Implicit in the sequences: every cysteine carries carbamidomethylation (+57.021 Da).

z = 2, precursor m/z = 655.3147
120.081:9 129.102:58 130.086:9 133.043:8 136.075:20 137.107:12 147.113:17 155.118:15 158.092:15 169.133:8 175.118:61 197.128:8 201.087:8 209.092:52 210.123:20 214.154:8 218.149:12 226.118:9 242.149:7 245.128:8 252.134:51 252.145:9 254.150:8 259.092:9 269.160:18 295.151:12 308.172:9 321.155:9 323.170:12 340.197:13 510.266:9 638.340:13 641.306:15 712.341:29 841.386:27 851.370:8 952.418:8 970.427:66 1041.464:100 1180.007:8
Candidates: {"(+26.02)-NKAEEAMATYR": "probable, 85%", "none of these": "outside chance, 15%"}
Modifications: an acetaldehyde adduct on the N-terminus
Share of listed intensity explained: 59%
Taxon: Homo sapiens
Observed mass: 1308.615 Da
Peak identities: 136.075 imm. Y, 158.092 y1-17, 175.118 y1, 201.087 internal AE, 252.134 b2-17, 259.092 internal EE, 269.160 b2, 321.155 y5^2, 323.170 b3-17, 340.197 b3, 510.266 y4, 641.306 y5, 712.341 y6, 841.386 y7, 952.418 y8-18, 970.427 y8, 1041.464 y9

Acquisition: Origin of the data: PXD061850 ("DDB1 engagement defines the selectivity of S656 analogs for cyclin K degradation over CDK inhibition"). The sample was taken from Homo sapiens. Sample details: strain: OCI-AML5; material: cells. Proteins were digested with trypsin. Acquired on Q Exactive HF with HCD.